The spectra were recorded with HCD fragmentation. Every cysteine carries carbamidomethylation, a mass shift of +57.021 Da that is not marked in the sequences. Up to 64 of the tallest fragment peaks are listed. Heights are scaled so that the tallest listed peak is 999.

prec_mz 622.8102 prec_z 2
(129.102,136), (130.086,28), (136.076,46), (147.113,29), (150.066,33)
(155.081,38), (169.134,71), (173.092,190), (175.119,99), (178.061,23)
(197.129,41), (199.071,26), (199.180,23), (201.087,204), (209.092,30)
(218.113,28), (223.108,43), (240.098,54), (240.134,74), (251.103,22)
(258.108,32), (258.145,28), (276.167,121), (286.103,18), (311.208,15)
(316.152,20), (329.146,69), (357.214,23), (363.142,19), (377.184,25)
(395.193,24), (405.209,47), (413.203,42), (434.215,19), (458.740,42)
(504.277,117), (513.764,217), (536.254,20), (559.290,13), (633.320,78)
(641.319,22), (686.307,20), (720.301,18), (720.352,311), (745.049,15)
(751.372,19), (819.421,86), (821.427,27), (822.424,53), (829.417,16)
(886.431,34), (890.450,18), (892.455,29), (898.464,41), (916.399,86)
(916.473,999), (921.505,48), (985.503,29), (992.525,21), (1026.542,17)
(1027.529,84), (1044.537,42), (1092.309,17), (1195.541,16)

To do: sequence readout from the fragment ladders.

The precursor at m/z 622.8102 with charge 2+ has a neutral mass of 1243.606 Da.

Take water plus a proton (19.018) as the start and read the y series from the C-terminus:
y1 175.119: +156.101 = R
y2 276.167: +101.048 = T
y3 405.209: +129.042 = E
y4 504.277: +99.068 = V
y5 633.320: +129.043 = E
y6 720.352: +87.032 = S
y7 819.421: +99.069 = V
y8 916.473: +97.052 = P
y9 1044.537: +128.064 = Q
Step from the final y ion to the whole peptide (MH+): 200.08 = a gap that fits A + E (order open)

Start at 1.007 (a proton) and follow the b series from the N-terminus:
b2 201.087: +200.080 = a gap that fits A + E (order open)
b3 329.146: +128.059 = Q

That gives [gap 200.080]QPVSEVETR; these steps do not settle the rest.

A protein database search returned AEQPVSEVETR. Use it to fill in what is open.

- AE: calculated 200.080, observed 200.080
The whole peptide comes to 1243.604 Da, against 1243.606 measured.

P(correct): 0.99
Ion assignments: 175.119: y1, 276.167: y2, 405.209: y3, 504.277: y4, 633.320: y5, 720.352: y6, 819.421: y7, 916.473: y8, 458.740: y8^2+, 1044.537: y9, 201.087: b2, 329.146: b3, 898.464: y8-18, 513.764: y9-18^2+, 173.092: a2, 169.134: PV-28 internal, 197.129: PV internal, 240.098: EQ-18 internal, 258.108: EQ internal, 316.152: VSE internal, 413.203: PVSE internal, 641.319: PVSEVE internal